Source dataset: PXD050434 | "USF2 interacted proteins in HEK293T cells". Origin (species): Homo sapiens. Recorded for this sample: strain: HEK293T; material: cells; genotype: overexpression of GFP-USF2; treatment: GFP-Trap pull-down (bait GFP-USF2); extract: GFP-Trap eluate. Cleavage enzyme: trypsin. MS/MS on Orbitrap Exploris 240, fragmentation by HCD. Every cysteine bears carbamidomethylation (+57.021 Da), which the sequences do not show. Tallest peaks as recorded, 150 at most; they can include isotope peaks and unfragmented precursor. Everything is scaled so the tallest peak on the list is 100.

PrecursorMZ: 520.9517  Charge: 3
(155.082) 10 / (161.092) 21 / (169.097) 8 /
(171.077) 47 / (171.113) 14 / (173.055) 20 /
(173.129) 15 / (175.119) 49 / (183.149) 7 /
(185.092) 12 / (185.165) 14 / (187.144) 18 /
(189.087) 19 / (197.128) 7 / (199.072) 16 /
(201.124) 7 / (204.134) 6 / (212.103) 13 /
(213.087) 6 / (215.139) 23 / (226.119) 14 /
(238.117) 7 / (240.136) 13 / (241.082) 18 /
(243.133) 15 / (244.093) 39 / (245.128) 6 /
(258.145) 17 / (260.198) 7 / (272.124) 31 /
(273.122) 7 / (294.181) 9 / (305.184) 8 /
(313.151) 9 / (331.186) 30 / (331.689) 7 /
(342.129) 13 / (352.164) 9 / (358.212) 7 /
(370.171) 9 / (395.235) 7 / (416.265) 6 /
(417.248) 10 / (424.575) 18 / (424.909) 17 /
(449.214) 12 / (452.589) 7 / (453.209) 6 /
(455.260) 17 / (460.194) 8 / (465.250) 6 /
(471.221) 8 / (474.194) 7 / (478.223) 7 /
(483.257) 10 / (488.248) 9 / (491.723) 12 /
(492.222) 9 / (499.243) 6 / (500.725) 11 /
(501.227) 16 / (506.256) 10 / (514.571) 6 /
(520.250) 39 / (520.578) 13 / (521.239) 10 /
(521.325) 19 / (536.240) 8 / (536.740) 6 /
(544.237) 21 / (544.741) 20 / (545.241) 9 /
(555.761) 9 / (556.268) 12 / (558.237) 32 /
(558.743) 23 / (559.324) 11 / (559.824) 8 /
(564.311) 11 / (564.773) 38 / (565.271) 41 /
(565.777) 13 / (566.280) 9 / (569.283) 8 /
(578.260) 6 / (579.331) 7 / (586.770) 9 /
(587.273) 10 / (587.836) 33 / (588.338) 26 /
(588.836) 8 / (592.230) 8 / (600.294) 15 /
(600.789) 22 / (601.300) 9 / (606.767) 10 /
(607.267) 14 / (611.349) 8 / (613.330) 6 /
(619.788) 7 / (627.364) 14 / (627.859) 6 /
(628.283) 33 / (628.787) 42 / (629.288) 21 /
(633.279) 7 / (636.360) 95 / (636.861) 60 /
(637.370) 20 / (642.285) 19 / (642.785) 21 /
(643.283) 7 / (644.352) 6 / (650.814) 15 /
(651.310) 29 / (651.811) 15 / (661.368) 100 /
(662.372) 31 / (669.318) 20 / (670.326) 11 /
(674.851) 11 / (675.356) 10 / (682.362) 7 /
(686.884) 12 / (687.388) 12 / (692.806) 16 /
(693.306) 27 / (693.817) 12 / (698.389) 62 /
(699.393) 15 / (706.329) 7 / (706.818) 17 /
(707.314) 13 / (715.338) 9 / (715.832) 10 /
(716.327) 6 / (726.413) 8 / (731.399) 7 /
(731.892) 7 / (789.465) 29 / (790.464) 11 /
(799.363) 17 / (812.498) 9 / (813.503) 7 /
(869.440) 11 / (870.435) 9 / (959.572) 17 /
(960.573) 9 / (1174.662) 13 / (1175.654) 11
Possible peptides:
1) STTPGGTGIKPFLER, probability 0.99
Theoretical neutral mass: 1559.8308 Da
Precursor error: +1.6 ppm
Bond coverage: 11 of 14
Observed mass: 1559.833 Da
Peak identities:
175.119	y1
417.248	y3
564.311	y4
661.368	y5
331.186	y5^2
789.465	y6
395.235	y6^2
959.572	y8
559.324	y10^2
1174.662	y11
587.836	y11^2
636.360	y12^2
424.575	y12^3
686.884	y13^2
189.087	b2
501.227	b6
171.077	b2-H2O
272.124	b3-H2O
161.092	a2
212.103	int PGG
273.122	int GGTG
313.151	int TPGG
358.212	int PFL
370.171	int PGGTG
483.257	int PGGTGI
331.689	y5^2+i
424.909	y12^3+i
559.824	y10^2+i
588.338	y11^2+i
588.836	y11^2+2i
636.861	y12^2+i
662.372	y5+i
687.388	y13^2+i
790.464	y6+i
960.573	y8+i